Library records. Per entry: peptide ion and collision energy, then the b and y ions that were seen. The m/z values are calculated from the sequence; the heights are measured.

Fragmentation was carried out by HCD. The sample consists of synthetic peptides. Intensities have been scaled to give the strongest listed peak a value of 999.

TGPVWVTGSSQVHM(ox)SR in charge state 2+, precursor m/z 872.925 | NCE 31
175.119 32 y1
256.129 217 b3
262.151 45 y2
355.198 259 b4
409.186 77 y3
541.277 301 b5
546.245 147 y4
553.256 31 y10²⁺
602.791 27 y11²⁺
640.345 290 b6
645.314 93 y5
695.830 219 y12²⁺
773.372 34 y6
793.891 163 y14²⁺
860.404 113 y7
947.436 134 y8
1004.458 476 y9
1105.505 999 y10
1204.574 534 y11
1390.653 368 y12

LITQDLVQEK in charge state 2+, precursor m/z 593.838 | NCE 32
147.113 74 y1
227.175 423 b2
276.155 98 y2
308.687 5 y5²⁺
328.223 52 b3
404.214 285 y3
430.230 74 y7²⁺
480.753 73 y8²⁺
503.282 238 y4
537.295 6 y9²⁺
571.309 28 b5
616.366 219 y5
684.393 5 b6
731.393 484 y6
783.461 3 b7
859.452 164 y7
960.500 999 y8
1073.584 66 y9

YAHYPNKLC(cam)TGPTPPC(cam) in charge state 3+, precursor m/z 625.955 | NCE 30
179.048 139 y1
235.108 35 b2
276.101 736 y2
372.167 350 b3
373.154 999 y3
535.230 174 b4
653.306 91 b11²⁺
746.326 30 b6
752.356 188 b13²⁺
752.850 155 y13²⁺
821.379 26 y14²⁺
987.505 38 b8
1147.535 22 b9
1305.604 22 b11

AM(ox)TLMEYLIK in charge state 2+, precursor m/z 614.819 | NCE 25
147.113 136 y1
219.080 606 b2
260.197 93 y2
320.127 217 b3
373.281 53 y3
398.717 3 y6²⁺
433.212 59 b4
455.259 9 y7²⁺
505.783 5 y8²⁺
536.344 93 y4
564.252 17 b5
579.301 114 y9²⁺
665.387 156 y5
693.295 11 b6
796.427 485 y6
856.358 16 b7
909.511 320 y7
969.442 29 b8
1010.559 999 y8
1082.526 17 b9
1157.594 4 y9

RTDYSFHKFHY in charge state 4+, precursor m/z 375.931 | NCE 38
182.081 132 y1
258.156 254 b2
303.140 38 b7³⁺
319.140 311 y2
366.185 216 y5²⁺
373.183 999 b3
439.719 39 y6²⁺
466.208 127 y3
483.235 37 y7²⁺
536.246 43 b4
594.303 107 y4
731.362 83 y5